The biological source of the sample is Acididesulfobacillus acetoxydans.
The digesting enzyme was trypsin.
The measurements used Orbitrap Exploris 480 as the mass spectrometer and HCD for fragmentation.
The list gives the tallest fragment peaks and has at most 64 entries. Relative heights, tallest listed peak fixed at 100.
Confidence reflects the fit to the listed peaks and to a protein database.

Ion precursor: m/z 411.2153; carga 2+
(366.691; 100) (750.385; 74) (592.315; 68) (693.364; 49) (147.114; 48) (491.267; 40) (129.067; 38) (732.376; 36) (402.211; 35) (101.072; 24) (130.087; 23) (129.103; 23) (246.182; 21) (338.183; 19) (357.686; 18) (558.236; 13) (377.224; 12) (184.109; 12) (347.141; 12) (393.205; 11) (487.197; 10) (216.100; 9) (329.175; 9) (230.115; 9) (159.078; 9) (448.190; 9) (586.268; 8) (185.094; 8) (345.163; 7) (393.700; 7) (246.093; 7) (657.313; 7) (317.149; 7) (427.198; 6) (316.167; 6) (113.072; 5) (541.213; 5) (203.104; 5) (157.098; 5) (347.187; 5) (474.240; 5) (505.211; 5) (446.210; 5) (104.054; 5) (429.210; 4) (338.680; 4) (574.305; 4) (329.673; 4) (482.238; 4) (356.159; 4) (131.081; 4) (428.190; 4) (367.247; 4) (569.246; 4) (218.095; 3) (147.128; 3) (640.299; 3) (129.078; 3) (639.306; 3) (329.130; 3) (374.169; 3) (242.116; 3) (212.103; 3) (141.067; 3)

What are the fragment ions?
* 147.114 = y1 +K
* 246.182 = y2 +V
* 377.224 = y3 +M
* 491.267 = y4 +N
* 592.315 = y5 +T
* 693.364 = y6 +T
* 347.187 = y6(2+)
* 750.385 = y7 +G
* 129.067 = b2 +AG
* 230.115 = b3 +T
* 129.103 = y1-18
* 130.087 = y1-17
* 474.240 = y4-17
* 574.305 = y5-18
* 338.183 = y6-18(2+)
* 732.376 = y7-18
* 366.691 = y7-18(2+)
* 212.103 = b3-18
* 427.198 = b5-18
* 558.236 = b6-18
* 101.072 = a2
* 402.211 = precursor-18(2+)
* 131.081 = int GT-28
* 141.067 = int GT-18
* 159.078 = int GT
* 185.094 = int TT-18
* 203.104 = int TT
* 216.100 = int TN
* 218.095 = int NM-28
* 246.093 = int NM
* 317.149 = int TTN
* 329.130 = int TNM-18
* 345.163 = int NMV
* 347.141 = int TNM
* 374.169 = int GTTN
* 446.210 = int TNMV
* 448.190 = int TTNM
* 104.054 = immonium M

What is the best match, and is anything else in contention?
AGTTNMVK
ID confidence: confident, 99%
Next best: -

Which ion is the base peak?
Assignment for m/z 366.691: y7-18(2+), i.e. the last 7 residues (GTTNMVK), charge 2+ after loss of water.

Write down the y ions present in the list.
y1, y2, y3, y4, y5, y6 and y7.

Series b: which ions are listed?
b2 and b3.